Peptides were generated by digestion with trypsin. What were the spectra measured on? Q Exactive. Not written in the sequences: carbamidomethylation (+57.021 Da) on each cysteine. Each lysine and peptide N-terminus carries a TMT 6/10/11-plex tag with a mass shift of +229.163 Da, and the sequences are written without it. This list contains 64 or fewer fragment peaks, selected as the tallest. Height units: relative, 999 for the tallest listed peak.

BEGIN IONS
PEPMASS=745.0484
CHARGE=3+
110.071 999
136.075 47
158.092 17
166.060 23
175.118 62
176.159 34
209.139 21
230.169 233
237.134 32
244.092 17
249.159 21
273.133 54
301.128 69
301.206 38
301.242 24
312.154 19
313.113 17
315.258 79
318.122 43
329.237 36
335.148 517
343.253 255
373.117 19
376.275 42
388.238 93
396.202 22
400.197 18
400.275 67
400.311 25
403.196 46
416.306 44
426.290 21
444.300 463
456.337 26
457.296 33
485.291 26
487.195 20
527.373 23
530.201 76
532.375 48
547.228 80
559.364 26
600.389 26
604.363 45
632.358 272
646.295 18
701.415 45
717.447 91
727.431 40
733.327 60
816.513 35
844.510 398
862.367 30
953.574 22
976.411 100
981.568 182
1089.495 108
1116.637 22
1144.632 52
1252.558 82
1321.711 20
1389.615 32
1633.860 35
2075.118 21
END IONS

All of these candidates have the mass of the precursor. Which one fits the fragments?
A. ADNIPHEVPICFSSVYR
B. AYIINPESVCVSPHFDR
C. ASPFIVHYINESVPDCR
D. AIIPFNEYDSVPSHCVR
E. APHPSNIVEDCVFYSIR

The peptide is ASPFIVHYINESVPDCR (C). Matching b and y ions: 2 for A, 2 for B, 17 for C, 3 for D and 2 for E.

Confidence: 0.99
What each peak is: 175.12 y1, 335.15 y2, 547.23 y4, 646.30 y5, 733.33 y6, 862.37 y7, 976.41 y8, 1089.50 y9, 1252.56 y10, 1389.62 y11, 301.21 b1, 388.24 b2, 485.29 b3, 632.36 b4, 844.51 b6, 981.57 b7, 1144.63 b8, 158.09 y1-NH3, 318.12 y2-NH3, 530.20 y4-NH3, 727.43 b5-H2O, 457.30 a3, 604.36 a4, 816.51 a6, 953.57 a7, 1116.64 a8, 209.14 internal VH-CO, 237.13 internal VH, 244.09 internal NE, 273.13 internal HY-CO, 301.13 internal HY, 312.15 internal VPD, 373.12 internal PDC, 400.20 internal VHY, 110.07 imm(H), 136.08 imm(Y), 230.17 cleaved tag